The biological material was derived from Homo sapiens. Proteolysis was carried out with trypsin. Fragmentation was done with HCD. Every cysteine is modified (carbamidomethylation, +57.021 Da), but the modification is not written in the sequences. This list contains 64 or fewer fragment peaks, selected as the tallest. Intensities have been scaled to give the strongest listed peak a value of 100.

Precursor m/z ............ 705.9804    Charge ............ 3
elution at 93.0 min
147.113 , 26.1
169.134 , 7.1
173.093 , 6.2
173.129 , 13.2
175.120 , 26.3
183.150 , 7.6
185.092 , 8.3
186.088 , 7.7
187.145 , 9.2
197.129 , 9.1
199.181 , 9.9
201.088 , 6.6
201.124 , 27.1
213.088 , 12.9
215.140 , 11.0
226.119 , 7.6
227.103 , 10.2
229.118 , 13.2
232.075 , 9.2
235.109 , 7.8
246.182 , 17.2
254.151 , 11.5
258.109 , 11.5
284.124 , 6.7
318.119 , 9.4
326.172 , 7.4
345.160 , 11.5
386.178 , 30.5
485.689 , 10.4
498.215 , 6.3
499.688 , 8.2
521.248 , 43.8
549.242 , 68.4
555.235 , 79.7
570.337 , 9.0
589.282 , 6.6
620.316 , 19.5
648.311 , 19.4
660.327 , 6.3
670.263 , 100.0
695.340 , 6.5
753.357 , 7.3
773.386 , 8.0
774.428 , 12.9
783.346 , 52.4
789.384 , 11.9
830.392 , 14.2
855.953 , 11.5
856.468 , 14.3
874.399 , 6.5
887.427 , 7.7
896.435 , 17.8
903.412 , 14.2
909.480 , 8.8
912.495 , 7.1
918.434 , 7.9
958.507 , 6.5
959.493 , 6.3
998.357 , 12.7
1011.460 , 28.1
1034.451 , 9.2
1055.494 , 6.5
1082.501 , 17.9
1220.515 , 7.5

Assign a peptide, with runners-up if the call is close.
1. TSSLAEAENMADLIDGYCR (prob. 0.99)

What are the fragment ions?
- y1, 175.120
- y3, 498.215
- y4, 555.235
- y5, 670.263
- y6, 783.346
- y7, 896.435
- y8, 1011.460
- y9, 1082.501
- b6, 589.282
- b7, 660.327
- b9, 903.412
- b10, 1034.451
- b12, 1220.515
- b3-H2O, 258.109

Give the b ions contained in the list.
b6, b7, b9, b10 and b12.

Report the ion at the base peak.
The ion y5 accounts for m/z 670.263: the last 5 residues (DGYCR), charge 1+.

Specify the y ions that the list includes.
y1, y3, y4, y5, y6, y7, y8 and y9.